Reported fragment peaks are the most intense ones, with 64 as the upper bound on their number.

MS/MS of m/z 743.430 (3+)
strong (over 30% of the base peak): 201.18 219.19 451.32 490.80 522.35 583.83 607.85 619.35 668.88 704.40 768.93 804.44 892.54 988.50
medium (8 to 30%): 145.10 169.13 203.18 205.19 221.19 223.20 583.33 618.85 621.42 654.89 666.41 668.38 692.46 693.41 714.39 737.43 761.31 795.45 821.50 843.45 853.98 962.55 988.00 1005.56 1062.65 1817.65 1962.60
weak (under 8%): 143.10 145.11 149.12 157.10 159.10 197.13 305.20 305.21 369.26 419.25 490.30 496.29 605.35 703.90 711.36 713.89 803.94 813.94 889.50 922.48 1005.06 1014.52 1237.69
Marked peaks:
* 305.21 = tag ion
* 369.26 = b1++
* 451.32 = y1
* 490.80 = b4++
* 522.35 = y2
* 583.83 = b6++
* 619.35 = b7++
* 621.42 = y3
* 668.88 = b8++
* 692.46 = y4
* 704.40 = b9++
* 737.43 = precursor-H2O+++
* 768.93 = b10++
* 804.44 = b11++
* 821.50 = y5
* 853.98 = b12++
* 889.50 = b13++
* 892.54 = y6
* 1062.65 = y8
* 1237.69 = b7
Shortlist:
#1 [+304.2054]-K[+304.2054]AGDADAVAEAVAK[+304.2054] (99%)
Modifications: an iTRAQ 8-plex tag on the N-terminus, an iTRAQ 8-plex tag on K1 and an iTRAQ 8-plex tag on K14
Chemical formula: C76[13C]21H166N25[15N]3O30
Monoisotopic mass: 2227.2940 Da
Backbone bonds with an ion: 10 of 13
Measured neutral mass: 2227.268 Da

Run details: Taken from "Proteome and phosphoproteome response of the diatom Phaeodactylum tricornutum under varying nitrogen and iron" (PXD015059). Taxon: Phaeodactylum tricornutum. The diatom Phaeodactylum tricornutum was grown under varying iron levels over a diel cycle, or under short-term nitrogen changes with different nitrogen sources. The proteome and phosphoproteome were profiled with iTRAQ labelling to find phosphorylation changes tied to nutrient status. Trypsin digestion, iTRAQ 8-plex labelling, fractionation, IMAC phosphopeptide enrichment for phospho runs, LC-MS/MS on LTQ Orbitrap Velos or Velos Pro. Recorded for this sample: material: cells; fraction: fraction 1. Source instrument: LTQ Orbitrap Velos.